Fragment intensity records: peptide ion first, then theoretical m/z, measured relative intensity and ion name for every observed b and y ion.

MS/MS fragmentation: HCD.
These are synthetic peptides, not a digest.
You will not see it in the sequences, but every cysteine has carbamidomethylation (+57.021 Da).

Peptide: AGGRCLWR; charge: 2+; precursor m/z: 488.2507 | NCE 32
175.12/100 = y1
634.31/49 = y4
801.38/42 = b7
615.30/37 = b6
361.20/22 = y2
474.28/17 = y3
129.07/15 = b2
342.19/15 = b4
401.19/7 = b7++
424.22/7 = y6++
502.22/7 = b5
452.73/5 = y7++
186.09/3 = b3
395.71/2 = y5++

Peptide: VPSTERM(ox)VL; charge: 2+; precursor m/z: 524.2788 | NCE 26
474.74/100 = y8++
851.43/22 = y7
948.48/13 = y8
458.73/10 = b8++
409.20/9 = b7++
197.13/7 = b2
764.40/6 = y6
284.16/2 = b3
663.35/2 = y5
132.10/1 = y1
534.31/1 = y4
817.39/1 = b7

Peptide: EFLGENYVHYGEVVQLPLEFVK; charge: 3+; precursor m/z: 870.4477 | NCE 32
732.43/100 = y6
277.12/47 = b2
845.51/45 = y7
973.57/34 = y8
1110.57/32 = y19++
829.45/21 = y14++
1167.11/21 = y20++
1072.64/20 = y9
1357.77/17 = y12
147.11/16 = y1
393.25/14 = y3
1520.84/14 = y13
522.29/7 = y4
366.72/6 = y6++
1017.54/6 = y17++
197.13/5 = y3++
246.18/5 = y2
390.20/4 = b3

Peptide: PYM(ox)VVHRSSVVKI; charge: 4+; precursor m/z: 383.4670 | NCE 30
408.16/100 = b3
463.28/62 = y8++
260.20/55 = y2
537.26/48 = b9++
132.10/45 = y1
261.12/40 = b2
507.23/38 = b4
512.82/28 = y9++
562.35/27 = y10++
586.80/25 = b10++
478.60/21 = y12+++
359.27/11 = y3
635.87/10 = y11++
636.33/10 = b11++
394.75/9 = y7++
309.19/7 = y8+++
342.21/6 = y9+++
493.75/5 = b8++
375.24/4 = y10+++

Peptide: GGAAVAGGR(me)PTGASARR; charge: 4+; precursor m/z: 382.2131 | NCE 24
390.89/100 = y12+++
423.91/90 = y13+++
447.59/68 = y14+++
367.21/25 = y11+++
585.83/24 = y12++
471.27/20 = y15+++
186.09/13 = b3
550.31/9 = y11++
257.12/8 = b4
115.05/4 = b2
356.19/2 = b5
635.36/2 = y13++
175.12/1 = y1
348.20/1 = y10+++

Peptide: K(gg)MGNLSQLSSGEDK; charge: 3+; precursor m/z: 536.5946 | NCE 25
622.27/100 = y6
735.35/73 = y7
658.33/50 = b5
873.42/44 = b7
537.27/37 = b9++
535.24/32 = y5
863.41/29 = y8
745.37/20 = b6
545.25/19 = b4
448.20/13 = y4
373.19/12 = b6++
368.18/11 = y7++
437.22/9 = b7++
493.76/9 = b8++
262.14/8 = y2
147.11/7 = y1
374.19/7 = b2
950.44/6 = y9
329.67/4 = b5++
432.21/4 = y8++
311.64/3 = y6++
986.51/3 = b8

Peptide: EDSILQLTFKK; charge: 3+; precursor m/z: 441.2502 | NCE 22
439.28/100 = y7++
539.34/31 = y9++
382.74/18 = y6++
495.82/15 = y8++
636.41/9 = y5
596.85/8 = y10++
318.71/5 = y5++
523.32/5 = y4
422.28/3 = y3
764.47/3 = y6
245.08/2 = b2
262.17/2 = y4++
877.55/2 = y7
147.11/1 = y1

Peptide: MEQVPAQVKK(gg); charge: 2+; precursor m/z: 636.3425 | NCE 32
784.47/100 = y6
389.15/62 = b3
389.25/20 = y2
261.09/17 = b2
883.54/10 = y7
488.32/9 = y3
261.16/7 = y1
392.74/7 = y6++
488.22/7 = b4
687.41/5 = y5
616.38/3 = y4
1011.59/2 = y8

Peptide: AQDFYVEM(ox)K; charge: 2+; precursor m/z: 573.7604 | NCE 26
947.42/100 = y7
200.10/49 = b2
685.32/28 = y5
832.39/26 = y6
315.13/25 = b3
522.26/19 = y4
423.19/15 = y3
294.15/13 = y2
538.24/5 = y8++
147.11/4 = y1
462.20/3 = b4
625.26/3 = b5

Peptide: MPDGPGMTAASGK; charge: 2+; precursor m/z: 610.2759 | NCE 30
544.76/100 = y12++
876.42/36 = y10
991.45/33 = y11
819.40/26 = y9
1088.50/22 = y12
534.29/13 = y6
344.13/12 = b3
204.13/9 = y2
147.11/8 = y1
291.17/8 = y3
401.15/8 = b4
410.21/7 = y9++
722.35/7 = y8
362.20/6 = y4
433.24/6 = y5
229.10/4 = b2
438.72/2 = y10++
498.20/2 = b5
665.33/2 = y7
858.35/2 = b9

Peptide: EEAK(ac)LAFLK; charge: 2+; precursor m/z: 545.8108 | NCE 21
591.39/100 = y5
478.30/72 = y4
416.77/46 = y7++
407.27/42 = y3
832.53/37 = y7
147.11/29 = y1
260.20/21 = y2
761.49/18 = y6
259.09/13 = b2
381.25/11 = y6++
500.24/5 = b4
613.32/3 = b5
684.36/3 = b6
831.42/3 = b7
944.51/3 = b8
330.13/2 = b3
481.29/2 = y8++

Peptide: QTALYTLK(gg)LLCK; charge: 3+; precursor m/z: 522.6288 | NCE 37
307.14/100 = y2
533.31/78 = y4
775.45/61 = y5
420.23/59 = y3
888.53/28 = y6
147.11/26 = y1
989.58/23 = y7
230.11/12 = b2
1152.64/10 = y8
301.15/9 = b3
414.23/8 = b4
388.23/6 = y5++
444.77/6 = y6++
576.83/4 = y8++
495.29/3 = y7++
577.30/3 = b5
791.43/3 = b7
678.35/2 = b6

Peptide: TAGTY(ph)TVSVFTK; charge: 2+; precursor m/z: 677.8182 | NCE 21
591.78/100 = y10++
1182.54/19 = y10
1024.48/14 = y8
395.23/13 = y3
627.29/13 = y11++
173.09/12 = b2
563.27/8 = y9++
581.33/8 = y5
781.45/6 = y7
248.16/5 = y2
331.16/5 = b4
1125.52/5 = y9
230.11/4 = b3
680.40/4 = y6
147.11/3 = y1
494.30/2 = y4
574.19/2 = b5
774.31/2 = b7
960.41/2 = b9
1107.48/2 = b10